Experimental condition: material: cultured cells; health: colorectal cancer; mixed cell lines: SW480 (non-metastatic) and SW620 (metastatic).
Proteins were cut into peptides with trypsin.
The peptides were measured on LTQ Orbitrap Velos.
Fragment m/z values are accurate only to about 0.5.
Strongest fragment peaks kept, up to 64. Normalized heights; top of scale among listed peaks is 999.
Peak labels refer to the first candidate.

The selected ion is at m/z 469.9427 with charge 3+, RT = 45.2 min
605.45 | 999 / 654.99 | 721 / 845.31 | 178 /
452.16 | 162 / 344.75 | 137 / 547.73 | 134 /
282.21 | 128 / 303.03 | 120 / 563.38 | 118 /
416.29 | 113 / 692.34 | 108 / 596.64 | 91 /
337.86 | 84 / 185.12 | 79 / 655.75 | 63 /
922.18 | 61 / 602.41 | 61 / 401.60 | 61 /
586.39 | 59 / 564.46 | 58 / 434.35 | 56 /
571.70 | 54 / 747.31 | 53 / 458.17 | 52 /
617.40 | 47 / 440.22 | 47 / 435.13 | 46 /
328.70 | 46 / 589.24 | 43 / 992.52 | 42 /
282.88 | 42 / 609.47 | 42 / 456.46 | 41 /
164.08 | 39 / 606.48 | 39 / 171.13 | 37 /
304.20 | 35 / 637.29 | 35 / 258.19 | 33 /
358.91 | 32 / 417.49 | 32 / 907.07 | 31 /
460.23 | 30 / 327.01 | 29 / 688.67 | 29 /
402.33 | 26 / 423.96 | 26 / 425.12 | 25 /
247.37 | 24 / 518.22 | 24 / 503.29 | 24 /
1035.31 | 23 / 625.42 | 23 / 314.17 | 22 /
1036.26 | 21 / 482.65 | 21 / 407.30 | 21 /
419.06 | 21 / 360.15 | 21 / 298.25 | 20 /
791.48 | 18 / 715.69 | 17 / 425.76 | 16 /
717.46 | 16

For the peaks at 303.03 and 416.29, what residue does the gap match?
gap=113.26; residue=leucine or isoleucine (L/I); residue mass=113.08

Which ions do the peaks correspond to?
303.03 y2 +KR, 416.29 y3 +L, 563.38 y4 +F, 282.21 y4 2+, 692.34 y5 +E, 791.48 y6 +V, 547.73 y8 2+ +RF, 605.45 y9 2+ +D, 654.99 y10 2+ +V, 314.17 b3 +VVD, 358.91 b6 2+ +RFV, 845.31 b7 +E, 992.52 b8 +F, 337.86 y5-H2O 2+, 452.16 b4-H2O, 171.13 a2, 596.64 y9-H2O 2+ or y9-NH3 2+, 417.49 y3 13C, 564.46 y4 13C

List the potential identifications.
VVDRFVEFLKR (confidence 99%)